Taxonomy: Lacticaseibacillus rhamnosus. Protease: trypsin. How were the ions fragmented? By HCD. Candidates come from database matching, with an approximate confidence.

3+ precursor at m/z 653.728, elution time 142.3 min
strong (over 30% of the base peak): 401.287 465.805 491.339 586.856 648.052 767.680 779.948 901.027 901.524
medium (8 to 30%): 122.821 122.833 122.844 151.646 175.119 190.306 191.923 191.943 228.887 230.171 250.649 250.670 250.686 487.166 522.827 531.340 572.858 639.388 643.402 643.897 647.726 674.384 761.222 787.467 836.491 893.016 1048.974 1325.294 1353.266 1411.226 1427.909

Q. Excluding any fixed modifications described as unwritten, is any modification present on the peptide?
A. Affirmative: a TMT 6/10/11-plex tag on the N-terminus and a TMT 6/10/11-plex tag on K2.

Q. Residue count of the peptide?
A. Its length is 13 residues.

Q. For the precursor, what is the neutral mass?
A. Neutral mass: 1958.162 Da; formula: (m/z − 1.00728) × 3.

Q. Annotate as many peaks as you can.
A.
m/z 175.119: y1
m/z 401.287: y3
m/z 674.384: y6
m/z 787.467: y7
m/z 465.805: b4 2+
m/z 522.827: b5 2+
m/z 586.856: b6 2+
m/z 643.402: b7 2+
m/z 779.948: b10 2+
m/z 836.491: b11 2+
m/z 647.726: precursor-H2O 3+
m/z 648.052: precursor-NH3 3+
m/z 230.171: tag ion

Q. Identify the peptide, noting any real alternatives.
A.
* [+229.1629]-TK[+229.1629]LENQIASDLLR, probability 0.99